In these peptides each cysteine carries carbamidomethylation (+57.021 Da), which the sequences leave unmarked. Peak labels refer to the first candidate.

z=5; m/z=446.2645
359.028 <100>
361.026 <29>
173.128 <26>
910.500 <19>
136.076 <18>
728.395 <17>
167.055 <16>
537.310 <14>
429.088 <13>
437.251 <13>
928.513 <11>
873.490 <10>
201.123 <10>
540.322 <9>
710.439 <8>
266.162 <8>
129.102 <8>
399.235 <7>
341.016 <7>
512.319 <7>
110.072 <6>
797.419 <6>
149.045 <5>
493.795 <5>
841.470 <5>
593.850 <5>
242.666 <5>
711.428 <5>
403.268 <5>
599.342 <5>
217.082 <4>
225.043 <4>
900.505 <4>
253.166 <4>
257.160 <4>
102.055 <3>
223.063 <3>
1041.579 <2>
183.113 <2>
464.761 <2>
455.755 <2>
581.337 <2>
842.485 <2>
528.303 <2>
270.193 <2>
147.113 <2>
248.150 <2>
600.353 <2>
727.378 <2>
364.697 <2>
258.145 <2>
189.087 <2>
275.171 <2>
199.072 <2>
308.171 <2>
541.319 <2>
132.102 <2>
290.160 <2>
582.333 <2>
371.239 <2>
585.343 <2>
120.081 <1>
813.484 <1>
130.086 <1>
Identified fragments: 102.055: immonium E, 110.072: immonium H, 129.102: y1-H2O, 130.086: y1-NH3, 136.076: immonium Y, 147.113: y1, 173.128: int LS-CO, 183.113: int LS-H2O, 189.087: int SE-CO, 199.072: int SE-H2O, 201.123: int LS, 217.082: int SE, 248.150: b4-NH3^2, 253.166: b2-NH3, 257.160: y2-H2O, 258.145: y2-NH3, 266.162: int HK, 270.193: b2, 275.171: y2, 308.171: int GIH, 364.697: b6^2, 371.239: a3, 399.235: b3, 403.268: y3, 437.251: y7^2, 455.755: b8-H2O^2, 464.761: b8^2, 493.795: y8^2, 512.319: b4, 528.303: y9-H2O^2, 537.310: y9^2, 540.322: y4, 581.337: b5-H2O, 582.333: b5-NH3, 585.343: y10-NH3^2, 593.850: y10^2, 599.342: b5, 710.439: y6, 728.395: b6, 813.484: a7, 841.470: b7, 873.490: y7, 910.500: b8-H2O, 928.513: b8, 1041.579: b9
Best candidate: LRELSELSLLSLYGIHKQK
Chance of being right: 0.99
Other possibilities: nothing close
Elemental formula: C101H171N27O29 | Monoisotopic mass: 2226.2736 Da | Mass error: +5.6 ppm | Source protein: Prostatic acid phosphatase (ACP3, P15309) | Taxon: Homo sapiens | Residues whose order the peaks leave open: L1-R2, G14-I15

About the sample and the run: Taxon: Homo sapiens. Recorded for this sample: material: prostate tissue, FFPE radical prostatectomy; extract: whole cell protein extract, FASP digest; method: super-SILAC spike-in, SAX fractionation, Q Exactive. Digestion was done with trypsin. Ions fragmented via HCD.